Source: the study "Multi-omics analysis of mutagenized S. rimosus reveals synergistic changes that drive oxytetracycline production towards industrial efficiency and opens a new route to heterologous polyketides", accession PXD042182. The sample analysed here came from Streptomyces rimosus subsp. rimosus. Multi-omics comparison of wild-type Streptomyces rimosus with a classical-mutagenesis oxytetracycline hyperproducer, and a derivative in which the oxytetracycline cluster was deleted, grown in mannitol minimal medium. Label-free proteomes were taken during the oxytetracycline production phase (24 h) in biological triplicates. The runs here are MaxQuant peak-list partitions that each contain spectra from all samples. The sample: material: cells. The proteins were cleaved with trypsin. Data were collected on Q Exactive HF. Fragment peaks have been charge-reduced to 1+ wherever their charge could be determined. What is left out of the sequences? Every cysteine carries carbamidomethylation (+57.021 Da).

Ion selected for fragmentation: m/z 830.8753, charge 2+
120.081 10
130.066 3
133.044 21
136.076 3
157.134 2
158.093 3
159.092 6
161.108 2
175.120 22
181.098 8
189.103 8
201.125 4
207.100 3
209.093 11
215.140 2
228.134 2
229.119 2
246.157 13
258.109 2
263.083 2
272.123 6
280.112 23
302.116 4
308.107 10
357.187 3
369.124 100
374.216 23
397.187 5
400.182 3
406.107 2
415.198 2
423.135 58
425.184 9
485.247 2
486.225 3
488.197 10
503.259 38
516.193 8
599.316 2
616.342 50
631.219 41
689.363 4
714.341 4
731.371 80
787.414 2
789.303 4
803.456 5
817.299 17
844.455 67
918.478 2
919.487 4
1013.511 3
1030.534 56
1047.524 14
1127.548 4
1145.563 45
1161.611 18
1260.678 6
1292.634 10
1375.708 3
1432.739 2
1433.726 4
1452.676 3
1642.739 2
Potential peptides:
#1 [-17.0265]-QPCFDWLDIEQAR (prob. 0.99)
Matched intensity: 86%; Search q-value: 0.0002; From protein: Probable phosphoketolase (xfp, A0ABY3YVD1); Position in protein: 586-598; Precursor neutral mass: 1659.736 Da; Order not fixed by the main ion series: Q1-P2
Fragment annotation: 369.12: b3+; 731.37: y6+; 844.46: y7+; 423.14: CFD internal; 1030.53: y8+; 616.34: y5+; 1145.56: y9+; 631.22: b5+; 503.26: y4+; 280.11: CF-CO internal; 374.22: y3+; 175.12: y1+; 133.04: Imm-C(cam); 817.30: b6+; 246.16: y2+; 209.09: b2+; 1292.63: y10+; 308.11: CF internal; 120.08: Imm-F; 488.20: a4+; 516.19: b4+; 181.10: a2+; 159.09: Imm-W; 1127.55: y9-H2O+; 789.30: a6+; 714.34: y6-NH3+; 201.13: LD-CO internal; 302.12: DW internal; 357.19: y3-NH3+; 158.09: y1-NH3+; 486.23: DIEQ internal; 1013.51: y8-NH3+; 599.32: y5-NH3+; 485.25: y4-H2O+; 415.20: DWL internal; 258.11: EQ internal; 229.12: LD internal